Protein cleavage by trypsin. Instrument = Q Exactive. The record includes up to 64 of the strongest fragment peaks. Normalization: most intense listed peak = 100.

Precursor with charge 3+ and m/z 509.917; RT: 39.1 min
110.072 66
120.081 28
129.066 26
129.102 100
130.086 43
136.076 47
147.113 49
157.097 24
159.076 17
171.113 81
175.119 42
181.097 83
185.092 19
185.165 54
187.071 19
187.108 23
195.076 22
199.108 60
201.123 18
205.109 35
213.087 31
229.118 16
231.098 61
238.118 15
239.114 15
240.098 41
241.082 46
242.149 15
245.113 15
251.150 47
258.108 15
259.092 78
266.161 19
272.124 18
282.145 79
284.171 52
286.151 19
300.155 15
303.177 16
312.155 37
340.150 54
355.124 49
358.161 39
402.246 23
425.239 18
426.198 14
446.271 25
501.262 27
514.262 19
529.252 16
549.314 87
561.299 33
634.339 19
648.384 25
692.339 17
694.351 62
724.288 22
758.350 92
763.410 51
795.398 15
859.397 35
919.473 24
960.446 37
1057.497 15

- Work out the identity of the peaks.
  y1: 147.113
y2: 284.171
y4: 514.262
y6: 758.350
y7: 859.397
y8: 960.446
y9: 1057.497
y9++: 529.252
b2: 259.092
b3: 358.161
y1-H2O: 129.102
y1-NH3: 130.086
y2-H2O: 266.161
y6-CH4SO: 694.351
y7-CH4SO: 795.398
b2-H2O: 241.082
b3-H2O: 340.150
a2: 231.098
internal PTT-H2O: 282.145
internal PTT: 300.155
immonium H: 110.072

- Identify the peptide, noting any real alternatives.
  EEVIPTTPM(ox)TEHK
Assignment confidence: 99%
Looks chimeric with: NDLHDELMDGNKK, charge 3, m/z 510.24; its peaks: y4 446.271, y5 561.299, y6 692.339, b6 724.288